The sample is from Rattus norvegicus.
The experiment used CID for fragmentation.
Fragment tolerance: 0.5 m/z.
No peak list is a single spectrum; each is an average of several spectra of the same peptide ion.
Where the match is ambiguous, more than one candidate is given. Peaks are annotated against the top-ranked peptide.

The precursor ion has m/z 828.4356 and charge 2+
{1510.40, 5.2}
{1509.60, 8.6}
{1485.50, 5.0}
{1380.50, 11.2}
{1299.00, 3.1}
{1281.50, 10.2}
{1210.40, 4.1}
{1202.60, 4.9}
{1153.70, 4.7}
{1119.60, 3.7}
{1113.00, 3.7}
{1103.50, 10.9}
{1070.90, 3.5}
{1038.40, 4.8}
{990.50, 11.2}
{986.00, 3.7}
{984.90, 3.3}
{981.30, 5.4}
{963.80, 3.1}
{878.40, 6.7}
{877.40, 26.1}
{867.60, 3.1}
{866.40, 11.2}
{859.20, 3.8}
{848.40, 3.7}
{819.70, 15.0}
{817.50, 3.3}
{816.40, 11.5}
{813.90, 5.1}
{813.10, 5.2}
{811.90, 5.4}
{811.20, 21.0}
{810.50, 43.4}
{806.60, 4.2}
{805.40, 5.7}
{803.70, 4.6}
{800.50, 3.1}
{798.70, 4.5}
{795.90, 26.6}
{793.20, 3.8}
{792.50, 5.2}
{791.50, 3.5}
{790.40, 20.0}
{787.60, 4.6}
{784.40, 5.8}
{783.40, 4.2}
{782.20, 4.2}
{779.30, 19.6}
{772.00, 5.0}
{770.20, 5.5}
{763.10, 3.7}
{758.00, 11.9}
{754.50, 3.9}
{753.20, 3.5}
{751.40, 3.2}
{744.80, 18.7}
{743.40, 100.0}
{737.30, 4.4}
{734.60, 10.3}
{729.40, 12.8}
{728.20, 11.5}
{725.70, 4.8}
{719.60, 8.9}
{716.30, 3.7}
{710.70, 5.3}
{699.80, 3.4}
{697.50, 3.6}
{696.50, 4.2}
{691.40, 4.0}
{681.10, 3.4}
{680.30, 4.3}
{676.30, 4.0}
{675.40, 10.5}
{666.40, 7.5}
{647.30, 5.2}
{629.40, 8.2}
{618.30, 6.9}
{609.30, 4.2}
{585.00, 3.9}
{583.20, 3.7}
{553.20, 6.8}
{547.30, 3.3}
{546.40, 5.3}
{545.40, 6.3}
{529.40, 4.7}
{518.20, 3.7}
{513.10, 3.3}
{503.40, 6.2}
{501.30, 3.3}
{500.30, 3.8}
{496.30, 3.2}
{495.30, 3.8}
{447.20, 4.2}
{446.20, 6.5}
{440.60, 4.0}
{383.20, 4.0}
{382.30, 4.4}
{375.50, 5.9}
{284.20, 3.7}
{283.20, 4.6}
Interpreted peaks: y4 446.20 | y5 503.40 | b5 553.20 | y6 618.30 | b6 666.40 | y7 675.40 | y7 isotope 676.30 | y14-H2O++ 734.60 | y14++ 743.40 | a7 751.40 | b7 779.30 | y8 790.40 | y8 isotope 791.50 | parent-H2O++ 819.70 | b8-H2O 848.40 | b8 866.40 | b8 isotope 867.60 | y9 877.40 | y9 isotope 878.40 | y10 990.50 | b10 1038.40 | y11 1103.50 | b11 1153.70 | y12 1202.60 | b13 1281.50 | b14 1380.50 | b15 1509.60 | b15 isotope 1510.40
Peptide: AVPWVILSDGDGAVEK - high
Modified residues: none | Formula: C75H118N18O24 | Calculated mass: 1654.8566 Da | Explained intensity: 44% | Protein match: Soluble calcium-activated nucleotidase 1 (Cant1, Q8K4Y7) | Location: 197-212 | Taxon: Rattus norvegicus